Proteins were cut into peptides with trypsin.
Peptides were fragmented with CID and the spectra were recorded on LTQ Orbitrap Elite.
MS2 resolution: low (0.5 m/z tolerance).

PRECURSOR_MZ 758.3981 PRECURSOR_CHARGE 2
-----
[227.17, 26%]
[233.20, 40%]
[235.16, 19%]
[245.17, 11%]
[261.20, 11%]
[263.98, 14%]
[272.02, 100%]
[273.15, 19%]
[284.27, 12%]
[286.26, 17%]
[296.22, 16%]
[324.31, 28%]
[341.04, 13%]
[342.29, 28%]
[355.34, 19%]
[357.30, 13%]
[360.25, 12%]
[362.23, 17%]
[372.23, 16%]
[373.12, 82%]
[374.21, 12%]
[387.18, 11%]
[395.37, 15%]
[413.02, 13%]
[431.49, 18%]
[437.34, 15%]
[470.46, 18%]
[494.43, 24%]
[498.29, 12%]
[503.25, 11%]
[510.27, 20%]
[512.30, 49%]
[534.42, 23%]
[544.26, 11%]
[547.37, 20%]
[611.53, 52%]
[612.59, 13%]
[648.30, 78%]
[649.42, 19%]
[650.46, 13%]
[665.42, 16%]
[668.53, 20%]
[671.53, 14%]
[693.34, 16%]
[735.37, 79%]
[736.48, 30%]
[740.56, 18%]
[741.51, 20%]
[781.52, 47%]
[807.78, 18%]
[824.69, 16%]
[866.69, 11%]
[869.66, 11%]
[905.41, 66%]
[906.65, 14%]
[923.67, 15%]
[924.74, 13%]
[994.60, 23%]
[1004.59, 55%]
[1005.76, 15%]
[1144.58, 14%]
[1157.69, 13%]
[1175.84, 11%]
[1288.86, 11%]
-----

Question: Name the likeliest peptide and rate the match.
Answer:
#1 EVIAVVGISNM(ox)DPR: 0.99

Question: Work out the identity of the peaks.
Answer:
| m/z | ion |
|---|---|
| 272.02 | y2 |
| 387.18 | y3 |
| 534.42 | y4 |
| 648.30 | y5 |
| 735.37 | y6 |
| 905.41 | y8 |
| 1004.59 | y9 |
| 342.29 | b3 |
| 512.30 | b5 |
| 611.53 | b6 |
| 668.53 | b7 |
| 781.52 | b8 |
| 1157.69 | y11-NH3 |
| 324.31 | b3-H2O |
| 395.37 | b4-H2O |
| 494.43 | b5-H2O |
| 612.59 | b6 isotope |
| 649.42 | y5 isotope |
| 736.48 | y6 isotope |
| 1005.76 | y9 isotope |

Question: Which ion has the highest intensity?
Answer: m/z 272.02: y2, the last 2 residues (PR), charge 1+.

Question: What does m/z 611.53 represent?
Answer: The ion b6 accounts for m/z 611.53: the first 6 residues (EVIAVV), charge 1+.

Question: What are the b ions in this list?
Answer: b3, b5, b6, b7 and b8.

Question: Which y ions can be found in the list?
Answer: y2, y3, y4, y5, y6, y8 and y9.